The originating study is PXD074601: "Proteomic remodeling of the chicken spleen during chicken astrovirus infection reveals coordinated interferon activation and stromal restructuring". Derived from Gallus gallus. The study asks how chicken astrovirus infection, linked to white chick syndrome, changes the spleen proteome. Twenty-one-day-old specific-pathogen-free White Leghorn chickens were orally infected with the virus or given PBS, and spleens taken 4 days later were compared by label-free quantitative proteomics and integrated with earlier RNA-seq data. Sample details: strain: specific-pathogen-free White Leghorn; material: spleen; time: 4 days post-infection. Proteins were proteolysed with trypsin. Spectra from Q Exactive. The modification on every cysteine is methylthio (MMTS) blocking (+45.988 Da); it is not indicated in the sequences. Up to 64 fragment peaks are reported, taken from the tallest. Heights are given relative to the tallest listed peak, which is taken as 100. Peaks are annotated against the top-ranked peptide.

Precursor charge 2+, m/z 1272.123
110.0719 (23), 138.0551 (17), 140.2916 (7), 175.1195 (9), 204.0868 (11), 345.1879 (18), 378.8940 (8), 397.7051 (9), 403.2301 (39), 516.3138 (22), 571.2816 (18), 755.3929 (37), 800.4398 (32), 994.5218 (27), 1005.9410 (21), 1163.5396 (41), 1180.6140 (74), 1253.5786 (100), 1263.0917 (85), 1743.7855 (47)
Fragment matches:
403.23,y4
516.31,y5
800.44,y7
345.19,b3
571.28,b5
994.52,b9
1743.79,b15
1163.54,b20(2+)
1005.94,b17-NH3(2+)
1263.09,precursor-H2O(2+)
110.07,immonium H
Peptide candidates: {"TSRPENPVIYNNNEDFHIGQAK": "90%"}
Mods: none | Elemental formula: C110H167N33O37 | Calculated monoisotopic mass: 2542.2201 Da | Bond coverage: 7 of 21 | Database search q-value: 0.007 | Source protein: Transketolase (TKT, F1P1A5) | Position in protein: 472-493 | Precursor neutral mass: 2542.231 Da | Order not shown by the fragments: T1-R3, P4-E5, N6-I9, Y10-D15, F16-H17, G19-Q20, A21-K22